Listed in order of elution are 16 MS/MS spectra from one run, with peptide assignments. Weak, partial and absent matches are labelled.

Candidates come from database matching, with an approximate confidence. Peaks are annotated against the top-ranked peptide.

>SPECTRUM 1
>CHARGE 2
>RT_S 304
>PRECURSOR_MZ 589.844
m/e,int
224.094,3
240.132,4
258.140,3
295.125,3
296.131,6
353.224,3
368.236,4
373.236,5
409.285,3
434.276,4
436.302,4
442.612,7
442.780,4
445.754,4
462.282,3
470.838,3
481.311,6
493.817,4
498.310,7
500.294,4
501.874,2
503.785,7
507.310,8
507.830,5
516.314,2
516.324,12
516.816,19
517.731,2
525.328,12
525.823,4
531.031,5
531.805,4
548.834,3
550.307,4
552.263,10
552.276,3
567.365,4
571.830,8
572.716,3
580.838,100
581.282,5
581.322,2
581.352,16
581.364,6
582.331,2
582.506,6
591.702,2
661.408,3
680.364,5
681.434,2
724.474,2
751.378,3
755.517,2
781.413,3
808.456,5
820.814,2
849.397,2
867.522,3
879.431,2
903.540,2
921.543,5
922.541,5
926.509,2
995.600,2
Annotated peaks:
* 295.125 = y2
* 552.263 = y4
* 680.364 = y5
* 808.456 = y6
* 921.543 = y7
* 525.328 = y8 2+
* 258.140 = b2
* 755.517 = b6
* 442.780 = b7 2+
* 516.314 = b8 2+
* 903.540 = y7-H2O
* 516.816 = y8-NH3 2+
* 240.132 = b2-H2O
* 353.224 = b3-H2O
* 481.311 = b4-H2O
* 867.522 = b7-NH3
* 434.276 = b7-NH3 2+
* 507.310 = b8-H2O 2+
* 580.838 = p-H2O 2+
* 581.322 = p-NH3 2+
* 922.541 = y7 isotope
Shortlist:
1) EKLKKKEFE [0.99]
Elemental formula: C54H91N13O16
Intensity explained: 53%
Backbone bonds with an ion: 8 of 8

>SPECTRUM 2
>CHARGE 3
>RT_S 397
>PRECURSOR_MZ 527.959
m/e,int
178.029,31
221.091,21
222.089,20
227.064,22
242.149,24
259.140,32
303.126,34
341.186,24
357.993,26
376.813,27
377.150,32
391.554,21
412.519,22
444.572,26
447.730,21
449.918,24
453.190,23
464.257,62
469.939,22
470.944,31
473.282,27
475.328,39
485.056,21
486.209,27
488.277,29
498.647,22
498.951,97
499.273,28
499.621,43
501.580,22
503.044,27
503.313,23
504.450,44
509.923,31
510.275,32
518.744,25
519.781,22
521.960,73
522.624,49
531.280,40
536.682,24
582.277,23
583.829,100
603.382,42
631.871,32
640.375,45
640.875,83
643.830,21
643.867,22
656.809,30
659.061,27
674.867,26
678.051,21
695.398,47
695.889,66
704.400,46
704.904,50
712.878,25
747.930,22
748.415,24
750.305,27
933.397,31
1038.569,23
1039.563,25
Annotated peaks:
* 475.328 = y4
* 603.382 = y5
* 1038.569 = y9
* 519.781 = y9 2+
* 583.829 = y10 2+
* 640.375 = y11 2+
* 704.400 = y12 2+
* 469.939 = y12 3+
* 747.930 = y13 2+
* 498.951 = y13 3+
* 303.126 = b3
* 631.871 = y11-NH3 2+
* 695.398 = y12-H2O 2+
* 695.889 = y12-NH3 2+
* 521.960 = p-H2O 3+
* 704.904 = y12 2+ isotope
Shortlist:
1) SSQLKSYGQQKSLK [0.99]
Elemental formula: C68H116N20O23
Intensity explained: 35%
Backbone bonds with an ion: 7 of 13

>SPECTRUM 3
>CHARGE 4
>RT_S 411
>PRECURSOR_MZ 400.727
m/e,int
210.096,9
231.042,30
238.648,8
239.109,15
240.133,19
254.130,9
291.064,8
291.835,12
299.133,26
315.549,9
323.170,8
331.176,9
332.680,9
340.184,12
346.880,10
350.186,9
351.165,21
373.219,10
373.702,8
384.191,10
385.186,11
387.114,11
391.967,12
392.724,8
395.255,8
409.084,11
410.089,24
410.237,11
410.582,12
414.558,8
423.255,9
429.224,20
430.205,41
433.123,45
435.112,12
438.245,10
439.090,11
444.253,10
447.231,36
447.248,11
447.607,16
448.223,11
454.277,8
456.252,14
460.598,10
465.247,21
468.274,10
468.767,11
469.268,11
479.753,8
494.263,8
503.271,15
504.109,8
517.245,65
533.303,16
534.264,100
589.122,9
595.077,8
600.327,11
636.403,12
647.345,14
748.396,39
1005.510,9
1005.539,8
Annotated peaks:
* 447.231 = y4
* 534.264 = y5
* 647.345 = y6
* 748.396 = y7
* 1005.539 = y9
* 503.271 = y9 2+
* 429.224 = y4-H2O
* 430.205 = y4-NH3
* 494.263 = y9-H2O 2+
* 465.247 = b4-NH3
* 468.274 = b8-H2O 2+
* 331.176 = int SSR
Shortlist:
1) QQKPLEKTISSRAN [0.90]
Elemental formula: C67H118N22O23
Intensity explained: 32%
Backbone bonds with an ion: 5 of 13

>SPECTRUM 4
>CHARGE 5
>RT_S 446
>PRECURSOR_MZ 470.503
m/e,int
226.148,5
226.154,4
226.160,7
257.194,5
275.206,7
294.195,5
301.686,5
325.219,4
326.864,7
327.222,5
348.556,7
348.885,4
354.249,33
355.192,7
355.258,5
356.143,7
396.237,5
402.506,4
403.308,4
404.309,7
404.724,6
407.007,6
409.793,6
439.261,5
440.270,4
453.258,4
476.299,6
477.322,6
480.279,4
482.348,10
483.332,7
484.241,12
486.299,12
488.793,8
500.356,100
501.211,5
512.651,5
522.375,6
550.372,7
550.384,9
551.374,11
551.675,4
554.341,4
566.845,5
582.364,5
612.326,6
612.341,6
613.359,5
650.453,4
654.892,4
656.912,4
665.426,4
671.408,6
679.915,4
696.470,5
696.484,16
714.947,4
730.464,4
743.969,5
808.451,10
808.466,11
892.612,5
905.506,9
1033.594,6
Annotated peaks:
* 275.206 = y2
* 403.308 = y3
* 500.356 = y4
* 696.470 = y6
* 892.612 = y8
* 325.219 = b6 2+
* 486.299 = b13 3+
* 551.675 = b15 3+
* 257.194 = y2-H2O
* 483.332 = y4-NH3
* 354.249 = int PKK
* 356.143 = int PEE
* 484.241 = int PEEK
* 550.372 = int PKKPV
Shortlist:
1) PVVPKKPVPEEKKPVPVPKKK [0.90]
Elemental formula: C112H194N28O26
Intensity explained: 41%
Backbone bonds with an ion: 6 of 20

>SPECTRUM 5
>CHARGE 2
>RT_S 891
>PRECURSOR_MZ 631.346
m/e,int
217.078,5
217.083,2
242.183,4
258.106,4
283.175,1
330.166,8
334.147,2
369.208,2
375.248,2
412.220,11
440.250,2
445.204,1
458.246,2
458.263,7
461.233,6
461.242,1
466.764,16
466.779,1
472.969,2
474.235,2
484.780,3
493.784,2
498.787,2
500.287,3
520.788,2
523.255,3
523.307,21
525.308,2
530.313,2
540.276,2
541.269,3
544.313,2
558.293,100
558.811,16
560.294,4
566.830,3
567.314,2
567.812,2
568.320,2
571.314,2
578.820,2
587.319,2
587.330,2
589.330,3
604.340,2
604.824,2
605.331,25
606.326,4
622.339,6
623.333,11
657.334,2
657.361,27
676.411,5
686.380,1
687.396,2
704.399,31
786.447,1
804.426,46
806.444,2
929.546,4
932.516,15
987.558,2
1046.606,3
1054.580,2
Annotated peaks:
* 461.233 = y4
* 558.293 = y5
* 657.361 = y6
* 804.426 = y7
* 932.516 = y8
* 466.764 = y8 2+
* 523.307 = y9 2+
* 217.083 = b2
* 330.166 = b3
* 458.263 = b4
* 605.331 = b5
* 704.399 = b6
* 929.546 = b8
* 493.784 = b9 2+
* 258.106 = y2-H2O
* 540.276 = y5-H2O
* 541.269 = y5-NH3
* 458.246 = y8-NH3 2+
* 578.820 = y10-H2O 2+
* 440.250 = b4-H2O
* 587.319 = b5-H2O
* 686.380 = b6-H2O
* 484.780 = b9-H2O 2+
* 622.339 = p-H2O 2+
* 283.175 = int PKG
* 412.220 = int PKGE
Shortlist:
1) SELKFVPKGEQ [0.99]
Elemental formula: C57H92N14O18
Intensity explained: 76%
Backbone bonds with an ion: 8 of 10

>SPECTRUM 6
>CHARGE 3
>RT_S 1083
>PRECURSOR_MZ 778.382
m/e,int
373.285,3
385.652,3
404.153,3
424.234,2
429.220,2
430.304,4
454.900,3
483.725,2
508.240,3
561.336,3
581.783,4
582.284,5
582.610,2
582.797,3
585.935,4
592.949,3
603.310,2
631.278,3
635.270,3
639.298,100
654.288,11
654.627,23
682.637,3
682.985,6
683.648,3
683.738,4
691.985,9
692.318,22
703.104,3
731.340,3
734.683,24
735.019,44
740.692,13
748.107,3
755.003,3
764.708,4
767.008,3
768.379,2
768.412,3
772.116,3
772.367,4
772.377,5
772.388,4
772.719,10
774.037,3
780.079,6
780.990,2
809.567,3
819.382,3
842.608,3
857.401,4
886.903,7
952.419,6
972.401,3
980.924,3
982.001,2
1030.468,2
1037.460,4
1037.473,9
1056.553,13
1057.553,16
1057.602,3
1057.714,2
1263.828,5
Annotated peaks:
* 373.285 = y3
* 430.304 = y4
* 561.336 = y5
* 1056.553 = y10
* 581.783 = b10 2+
* 639.298 = b11 2+
* 731.340 = b13 2+
* 886.903 = b16 2+
* 952.419 = b17 2+
* 980.924 = b18 2+
* 1037.473 = b19 2+
* 768.412 = y7-NH3
* 429.220 = b7-H2O 2+
* 772.377 = p-H2O 3+
* 582.284 = b10 2+ isotope
* 772.719 = p-H2O 3+ isotope
* 1057.553 = y10 isotope
Shortlist:
1) ARERFSQSAEDPSSSHMGIKI [0.90]
Elemental formula: C97H157N31O34S
Intensity explained: 42%
Backbone bonds with an ion: 7 of 20

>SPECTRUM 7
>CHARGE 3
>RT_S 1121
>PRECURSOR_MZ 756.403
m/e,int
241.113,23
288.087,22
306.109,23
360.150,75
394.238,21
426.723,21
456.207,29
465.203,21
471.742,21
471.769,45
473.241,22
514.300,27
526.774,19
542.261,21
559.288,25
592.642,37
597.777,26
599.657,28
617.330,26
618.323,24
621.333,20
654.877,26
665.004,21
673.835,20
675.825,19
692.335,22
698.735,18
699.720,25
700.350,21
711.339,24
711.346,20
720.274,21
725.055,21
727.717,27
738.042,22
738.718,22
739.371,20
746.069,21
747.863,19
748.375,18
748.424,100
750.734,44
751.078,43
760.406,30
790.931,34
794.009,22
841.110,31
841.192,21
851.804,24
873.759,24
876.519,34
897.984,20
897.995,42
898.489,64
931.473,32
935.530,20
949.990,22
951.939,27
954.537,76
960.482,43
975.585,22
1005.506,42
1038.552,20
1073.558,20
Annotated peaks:
* 748.424 = y7
* 876.519 = y8
* 975.585 = y9
* 897.984 = y18 2+
* 954.537 = y19 2+
* 360.150 = b4
* 473.241 = b5
* 960.482 = b11
* 760.406 = b16 2+
* 1038.552 = y21-NH3 2+
* 456.207 = b5-NH3
* 471.742 = b11-H2O 2+
* 931.473 = b20-H2O 2+
* 750.734 = p-NH3 3+
Shortlist:
1) SSGQLKSGGSAFGQVKSSVSQIK [0.90]
Elemental formula: C96H163N29O34
Intensity explained: 31%
Backbone bonds with an ion: 6 of 22

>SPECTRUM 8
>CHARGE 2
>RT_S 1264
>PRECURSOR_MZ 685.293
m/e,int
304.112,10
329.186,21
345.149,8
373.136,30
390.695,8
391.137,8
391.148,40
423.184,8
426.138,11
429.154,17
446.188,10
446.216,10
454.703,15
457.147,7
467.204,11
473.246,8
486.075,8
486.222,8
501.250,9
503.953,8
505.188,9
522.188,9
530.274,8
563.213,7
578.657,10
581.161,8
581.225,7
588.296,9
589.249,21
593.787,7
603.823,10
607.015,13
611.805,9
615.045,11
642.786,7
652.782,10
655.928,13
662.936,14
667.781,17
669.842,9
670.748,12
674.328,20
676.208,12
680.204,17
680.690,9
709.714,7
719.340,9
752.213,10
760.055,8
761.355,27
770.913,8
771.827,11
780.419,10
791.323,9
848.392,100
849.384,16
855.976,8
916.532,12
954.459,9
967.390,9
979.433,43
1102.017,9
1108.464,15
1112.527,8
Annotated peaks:
* 530.274 = y5
* 674.328 = y7
* 761.355 = y8
* 848.392 = y9
* 979.433 = y10
* 391.148 = b4
* 522.188 = b5
* 589.249 = y12-H2O 2+
* 373.136 = b4-H2O
Shortlist:
1) SSSEMSSSGGHFGL [0.99]
Elemental formula: C55H84N16O23S
Intensity explained: 35%
Backbone bonds with an ion: 5 of 13

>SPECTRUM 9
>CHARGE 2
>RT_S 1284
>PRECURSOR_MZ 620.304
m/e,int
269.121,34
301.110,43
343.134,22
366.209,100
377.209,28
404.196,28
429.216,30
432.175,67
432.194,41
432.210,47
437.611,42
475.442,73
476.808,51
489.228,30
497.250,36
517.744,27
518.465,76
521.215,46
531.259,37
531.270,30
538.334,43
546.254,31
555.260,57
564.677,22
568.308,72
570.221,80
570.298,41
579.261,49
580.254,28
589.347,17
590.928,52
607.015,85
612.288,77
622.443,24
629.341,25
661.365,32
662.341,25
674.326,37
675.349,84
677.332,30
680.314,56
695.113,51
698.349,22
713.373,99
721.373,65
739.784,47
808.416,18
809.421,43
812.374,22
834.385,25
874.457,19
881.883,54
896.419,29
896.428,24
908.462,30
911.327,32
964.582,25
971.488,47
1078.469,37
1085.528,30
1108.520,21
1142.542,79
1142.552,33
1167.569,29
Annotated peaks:
* 432.210 = y5
* 808.416 = y8
* 971.488 = y9
* 1085.528 = y10
* 1142.552 = y11
* 269.121 = b3
* 432.194 = b4
* 579.261 = b5
* 680.314 = b6
* 497.250 = b10 2+
* 1108.520 = b11
* 404.196 = a4
Shortlist:
1) PGNYFTKGGADL [0.99]
Elemental formula: C56H82N14O18
Intensity explained: 16%
Backbone bonds with an ion: 9 of 11

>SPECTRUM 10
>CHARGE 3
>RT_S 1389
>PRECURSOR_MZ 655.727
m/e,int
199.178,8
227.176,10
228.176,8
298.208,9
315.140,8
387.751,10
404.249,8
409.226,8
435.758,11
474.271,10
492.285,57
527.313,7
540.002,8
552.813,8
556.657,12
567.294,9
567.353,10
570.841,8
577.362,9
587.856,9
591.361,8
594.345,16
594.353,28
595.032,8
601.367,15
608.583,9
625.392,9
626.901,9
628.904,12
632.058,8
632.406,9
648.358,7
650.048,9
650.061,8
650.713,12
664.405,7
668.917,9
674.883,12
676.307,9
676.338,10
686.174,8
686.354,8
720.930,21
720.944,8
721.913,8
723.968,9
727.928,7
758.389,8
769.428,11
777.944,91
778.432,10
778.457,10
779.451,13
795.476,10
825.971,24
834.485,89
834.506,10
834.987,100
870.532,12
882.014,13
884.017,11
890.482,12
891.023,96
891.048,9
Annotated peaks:
* 492.285 = y4
* 870.532 = y7
* 435.758 = y7 2+
* 720.930 = y12 2+
* 777.944 = y13 2+
* 834.485 = y14 2+
* 556.657 = y14 3+
* 891.023 = y15 2+
* 594.353 = y15 3+
* 298.208 = b3
* 668.917 = b12 2+
* 474.271 = y4-H2O
* 769.428 = y13-NH3 2+
* 825.971 = y14-NH3 2+
* 882.014 = y15-H2O 2+
* 650.048 = p-NH3 3+
* 227.176 = int LI
* 834.987 = y14 2+ isotope
Shortlist:
1) ALILNNNKLTKIHPKTF [0.90]
Elemental formula: C91H153N25O23
Intensity explained: 59%
Backbone bonds with an ion: 7 of 16

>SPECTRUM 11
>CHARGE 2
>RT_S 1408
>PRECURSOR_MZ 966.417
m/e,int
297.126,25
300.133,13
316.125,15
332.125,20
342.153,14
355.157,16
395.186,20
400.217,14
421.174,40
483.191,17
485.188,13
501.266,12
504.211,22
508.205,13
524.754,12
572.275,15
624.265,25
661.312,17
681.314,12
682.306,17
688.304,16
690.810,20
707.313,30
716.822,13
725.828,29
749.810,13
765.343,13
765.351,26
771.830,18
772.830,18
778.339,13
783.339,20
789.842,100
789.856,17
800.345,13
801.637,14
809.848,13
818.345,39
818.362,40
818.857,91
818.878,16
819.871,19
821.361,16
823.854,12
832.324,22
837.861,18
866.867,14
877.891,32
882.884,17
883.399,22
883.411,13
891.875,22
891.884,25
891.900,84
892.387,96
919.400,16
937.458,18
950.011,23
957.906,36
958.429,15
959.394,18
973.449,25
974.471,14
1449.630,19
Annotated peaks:
* 297.126 = y2
* 483.191 = y4
* 959.394 = y9
* 765.343 = y14 2+
* 332.125 = b3
* 504.211 = b5
* 973.449 = b9
* 1449.630 = b14
* 789.842 = b15 2+
* 818.362 = b16 2+
* 891.884 = b17 2+
* 716.822 = b14-NH3 2+
* 809.848 = b16-NH3 2+
* 882.884 = b17-H2O 2+
* 957.906 = p-NH3 2+
* 421.174 = int SEGF
Shortlist:
1) (-17.03)-QYGATKGHFQSSSSEGFM [0.90]
Elemental formula: C84H118N22O29S
Intensity explained: 29%
Backbone bonds with an ion: 8 of 17

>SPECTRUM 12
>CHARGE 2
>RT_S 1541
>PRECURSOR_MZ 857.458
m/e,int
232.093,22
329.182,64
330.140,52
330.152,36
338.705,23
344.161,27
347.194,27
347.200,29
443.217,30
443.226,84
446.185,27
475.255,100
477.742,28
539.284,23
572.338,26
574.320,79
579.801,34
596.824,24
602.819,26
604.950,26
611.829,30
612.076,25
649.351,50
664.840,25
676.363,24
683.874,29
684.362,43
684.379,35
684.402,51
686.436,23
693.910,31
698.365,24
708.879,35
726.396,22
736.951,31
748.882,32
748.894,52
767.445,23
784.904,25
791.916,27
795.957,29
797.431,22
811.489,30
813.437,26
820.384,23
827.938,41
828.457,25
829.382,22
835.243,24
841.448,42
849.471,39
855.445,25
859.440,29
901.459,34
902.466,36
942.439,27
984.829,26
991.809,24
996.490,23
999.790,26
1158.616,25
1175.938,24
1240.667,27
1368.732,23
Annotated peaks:
* 347.194 = y3
* 475.255 = y5
* 574.320 = y6
* 901.459 = y9
* 1158.616 = y11
* 579.801 = y11 2+
* 330.140 = b3
* 443.226 = b4
* 684.402 = b6
* 813.437 = b7
* 684.362 = b13 2+
* 791.916 = b15 2+
* 329.182 = y3-H2O
* 683.874 = y13-H2O 2+
* 684.379 = y13-NH3 2+
* 539.284 = b5-NH3
* 611.829 = b11-NH3 2+
* 902.466 = y9 isotope
Shortlist:
1) NSQILKEPETVGAQSI [0.99]
Elemental formula: C73H124N20O27
Intensity explained: 38%
Backbone bonds with an ion: 9 of 15

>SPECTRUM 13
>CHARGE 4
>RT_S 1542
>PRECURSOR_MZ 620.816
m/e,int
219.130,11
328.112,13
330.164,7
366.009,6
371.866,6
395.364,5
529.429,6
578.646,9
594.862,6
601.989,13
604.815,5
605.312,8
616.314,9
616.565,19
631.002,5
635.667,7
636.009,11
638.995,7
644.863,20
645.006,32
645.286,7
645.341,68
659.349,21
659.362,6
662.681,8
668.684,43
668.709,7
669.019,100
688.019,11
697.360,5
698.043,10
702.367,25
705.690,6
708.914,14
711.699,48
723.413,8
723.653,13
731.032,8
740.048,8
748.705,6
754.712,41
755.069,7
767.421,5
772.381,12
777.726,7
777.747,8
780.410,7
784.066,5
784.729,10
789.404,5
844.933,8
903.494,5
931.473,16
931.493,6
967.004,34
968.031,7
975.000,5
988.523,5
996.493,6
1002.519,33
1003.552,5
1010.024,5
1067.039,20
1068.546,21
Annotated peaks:
* 644.863 = b12 2+
* 708.914 = b13 2+
* 931.493 = b18 2+
* 967.004 = b19 2+
* 645.006 = b19 3+
* 1002.519 = b20 2+
* 668.684 = b20 3+
* 1067.039 = b21 2+
* 711.699 = b21 3+
* 754.712 = b22 3+
* 330.164 = y3-H2O
* 616.314 = p-H2O 4+
* 616.565 = p-NH3 4+
* 645.341 = b19 3+ isotope
* 669.019 = b20 3+ isotope
Shortlist:
1) MLGQKGRLSFGIKGGSDEAAEESL [0.90]
Elemental formula: C105H174N30O37S
Intensity explained: 54%
Backbone bonds with an ion: 7 of 23

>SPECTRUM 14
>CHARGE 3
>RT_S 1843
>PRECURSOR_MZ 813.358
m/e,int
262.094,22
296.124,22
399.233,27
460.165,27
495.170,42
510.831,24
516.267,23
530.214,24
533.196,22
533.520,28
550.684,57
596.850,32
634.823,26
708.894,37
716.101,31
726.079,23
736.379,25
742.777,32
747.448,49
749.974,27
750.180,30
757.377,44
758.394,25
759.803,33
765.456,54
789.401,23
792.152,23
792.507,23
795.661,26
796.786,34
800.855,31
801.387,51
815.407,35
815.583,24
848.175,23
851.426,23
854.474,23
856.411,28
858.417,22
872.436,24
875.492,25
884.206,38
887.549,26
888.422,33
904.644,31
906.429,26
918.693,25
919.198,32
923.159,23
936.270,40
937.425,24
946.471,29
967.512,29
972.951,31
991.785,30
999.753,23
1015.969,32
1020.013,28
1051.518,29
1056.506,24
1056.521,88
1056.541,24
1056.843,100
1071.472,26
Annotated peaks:
* 495.170 = y4
* 530.214 = b5
* 516.267 = b9 2+
* 1015.969 = b19 2+
* 1071.472 = b20-H2O 2+
Shortlist:
1) SSEPEVFVRPQDSIGDEASEEM [0.60]

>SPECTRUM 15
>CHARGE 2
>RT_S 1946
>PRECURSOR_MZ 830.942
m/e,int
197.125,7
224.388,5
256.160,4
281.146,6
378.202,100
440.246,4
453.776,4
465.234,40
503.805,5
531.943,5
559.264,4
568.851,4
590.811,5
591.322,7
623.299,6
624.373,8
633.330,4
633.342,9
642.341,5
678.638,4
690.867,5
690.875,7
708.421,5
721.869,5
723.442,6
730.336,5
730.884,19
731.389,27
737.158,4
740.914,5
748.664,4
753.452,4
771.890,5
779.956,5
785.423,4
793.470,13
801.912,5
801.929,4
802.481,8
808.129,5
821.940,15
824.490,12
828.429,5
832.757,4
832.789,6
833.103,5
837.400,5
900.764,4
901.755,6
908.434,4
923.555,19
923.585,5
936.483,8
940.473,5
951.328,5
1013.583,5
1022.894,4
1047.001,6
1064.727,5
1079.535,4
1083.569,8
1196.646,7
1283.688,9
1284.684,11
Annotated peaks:
* 281.146 = y2
* 378.202 = y3
* 465.234 = y4
* 623.299 = y6
* 837.400 = y8
* 908.434 = y9
* 730.884 = y14 2+
* 753.452 = b7
* 824.490 = b8
* 923.555 = b9
* 1196.646 = b12
* 1283.688 = b13
* 642.341 = b13 2+
* 690.875 = b14 2+
* 721.869 = y14-H2O 2+
* 453.776 = b9-NH3 2+
* 633.342 = b13-H2O 2+
* 731.389 = b15-H2O 2+
* 821.940 = p-H2O 2+
* 624.373 = int PVKDLA
* 1284.684 = b13 isotope
Shortlist:
1) SLPVKDLAVDSASPVY [0.99]
Elemental formula: C75H121N17O25
Intensity explained: 59%
Backbone bonds with an ion: 8 of 15

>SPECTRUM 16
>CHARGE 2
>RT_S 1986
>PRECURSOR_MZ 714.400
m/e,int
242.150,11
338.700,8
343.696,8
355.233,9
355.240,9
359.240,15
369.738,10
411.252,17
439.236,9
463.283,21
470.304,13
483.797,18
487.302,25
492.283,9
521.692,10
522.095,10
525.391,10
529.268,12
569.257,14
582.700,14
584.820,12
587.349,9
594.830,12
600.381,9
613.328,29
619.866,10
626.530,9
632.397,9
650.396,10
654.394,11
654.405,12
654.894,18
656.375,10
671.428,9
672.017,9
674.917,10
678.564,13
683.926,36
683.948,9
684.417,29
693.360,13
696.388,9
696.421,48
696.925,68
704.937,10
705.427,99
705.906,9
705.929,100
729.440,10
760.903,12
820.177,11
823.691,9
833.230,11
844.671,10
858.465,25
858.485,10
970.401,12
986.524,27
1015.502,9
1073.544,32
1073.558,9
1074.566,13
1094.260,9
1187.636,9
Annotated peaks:
* 359.240 = y3
* 487.302 = y4
* 600.381 = y5
* 858.465 = y7
* 986.524 = y8
* 1073.558 = y9
* 242.150 = b3
* 355.233 = b4
* 613.328 = b11 2+
* 584.820 = y10-H2O 2+
Shortlist:
1) AGILSQEELQRLA [0.99]
Elemental formula: C61H106N18O21
Intensity explained: 16%
Backbone bonds with an ion: 8 of 12

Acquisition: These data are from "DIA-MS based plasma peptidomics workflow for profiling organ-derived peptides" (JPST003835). The origin of the sample is Mus musculus. Sample details: material: muscle; extract: endogenous peptide extract. Note that the peptides were measured with no protease digestion. Instrument for these spectra: timsTOF HT.